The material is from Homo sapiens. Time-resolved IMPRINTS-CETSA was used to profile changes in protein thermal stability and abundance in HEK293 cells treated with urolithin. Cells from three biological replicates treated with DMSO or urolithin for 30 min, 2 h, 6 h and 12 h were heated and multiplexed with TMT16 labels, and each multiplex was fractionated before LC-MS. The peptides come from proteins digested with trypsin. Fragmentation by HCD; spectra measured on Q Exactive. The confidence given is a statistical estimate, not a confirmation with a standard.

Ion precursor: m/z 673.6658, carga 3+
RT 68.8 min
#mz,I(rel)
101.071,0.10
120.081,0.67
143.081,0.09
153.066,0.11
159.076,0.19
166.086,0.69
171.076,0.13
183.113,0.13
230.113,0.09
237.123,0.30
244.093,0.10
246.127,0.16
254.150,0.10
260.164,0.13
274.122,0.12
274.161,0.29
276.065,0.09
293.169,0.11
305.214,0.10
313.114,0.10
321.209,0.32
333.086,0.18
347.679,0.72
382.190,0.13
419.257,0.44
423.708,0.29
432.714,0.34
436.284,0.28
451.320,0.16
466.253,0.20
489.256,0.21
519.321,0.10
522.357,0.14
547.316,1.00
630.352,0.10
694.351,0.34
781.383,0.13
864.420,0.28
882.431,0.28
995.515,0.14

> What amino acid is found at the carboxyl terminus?
Phenylalanine [F].

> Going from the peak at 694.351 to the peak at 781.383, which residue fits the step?
Delta = 87.032; match: serine (S) (residue mass 87.032).

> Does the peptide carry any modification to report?
Yes. Mods: a TMTpro tag on the N-terminus, oxidation on M3 and carbamidomethylation on C10.

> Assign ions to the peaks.
mz,ion
166.086,y1 +F
237.123,y2 +A
419.257,b1 +[TMTpro]-N
547.316,b2 +Q
694.351,b3 +M[Oxidation]
781.383,b4 +S
882.431,b5 +T
995.515,b6 +I
630.352,b3-CH4SO
864.420,b5-H2O
519.321,a2
143.081,int(AA)
159.076,int(SA)
230.113,int(SAA)
244.093,int(AGD)
246.127,int(C[Carbamidomethyl]L-CO)
274.122,int(C[Carbamidomethyl]L)
276.065,int(DC[Carbamidomethyl])
333.086,int(GDC[Carbamidomethyl])
101.071,Q immonium
120.081,F immonium
305.214,intact tag

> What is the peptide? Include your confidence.
[TMTpro]-NQM[Oxidation]STIAGDC[Carbamidomethyl]LLSAAF, probability 0.99

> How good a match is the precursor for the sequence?
-0.9 ppm, based on a calculated m/z of 673.6664.